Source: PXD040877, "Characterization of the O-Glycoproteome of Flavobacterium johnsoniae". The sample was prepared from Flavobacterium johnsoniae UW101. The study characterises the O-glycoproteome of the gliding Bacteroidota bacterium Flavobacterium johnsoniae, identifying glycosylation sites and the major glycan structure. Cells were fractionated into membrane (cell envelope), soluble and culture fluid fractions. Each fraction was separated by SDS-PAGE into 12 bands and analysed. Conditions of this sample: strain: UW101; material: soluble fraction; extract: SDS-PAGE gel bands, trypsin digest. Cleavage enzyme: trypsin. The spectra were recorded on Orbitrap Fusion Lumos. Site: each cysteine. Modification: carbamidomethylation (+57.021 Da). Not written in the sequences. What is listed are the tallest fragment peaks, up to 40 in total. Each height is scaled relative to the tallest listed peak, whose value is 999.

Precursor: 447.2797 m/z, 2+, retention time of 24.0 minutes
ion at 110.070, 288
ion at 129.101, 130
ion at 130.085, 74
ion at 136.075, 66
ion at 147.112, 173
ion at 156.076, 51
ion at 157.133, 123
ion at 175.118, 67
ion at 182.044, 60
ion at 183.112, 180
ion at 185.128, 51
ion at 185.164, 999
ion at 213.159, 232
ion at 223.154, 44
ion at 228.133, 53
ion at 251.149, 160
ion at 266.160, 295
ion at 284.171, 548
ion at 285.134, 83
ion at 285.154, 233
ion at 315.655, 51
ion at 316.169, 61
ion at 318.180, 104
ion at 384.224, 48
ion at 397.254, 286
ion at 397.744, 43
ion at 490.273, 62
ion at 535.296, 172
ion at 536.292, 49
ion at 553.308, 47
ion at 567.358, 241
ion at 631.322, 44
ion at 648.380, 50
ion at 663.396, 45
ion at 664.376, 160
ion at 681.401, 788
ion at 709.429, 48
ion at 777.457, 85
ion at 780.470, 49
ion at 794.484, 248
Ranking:
1. VLNGIIHK (confidence 0.99)
PTMs: none | Elemental formula: C41H72N12O10 | Theoretical neutral mass: 892.5494 Da | Precursor mass error: -5.1 ppm | Intensity explained: 78% | Backbone bonds with an ion: 7 of 7 | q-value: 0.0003 | Protein: Two component regulator three Y domain protein (Fjoh_1559, A5FJN1) | Position in protein: 836-843 | Organism: Flavobacterium johnsoniae
Peaks accounted for: 185.164 = a2 | 681.401 = y6 | 284.171 = y2 | 266.160 = y2-H2O | 110.070 = imm H | 397.254 = y3 | 794.484 = y7 | 567.358 = y5 | 285.154 = int LNG | 213.159 = b2 | 147.112 = y1 | 251.149 = int IH | 664.376 = y6-NH3 | 129.101 = y1-H2O | 777.457 = y7-NH3 | 130.085 = y1-NH3 | 228.133 = int LN | 384.224 = b4 | 223.154 = int IH-CO | 397.744 = y7(2+)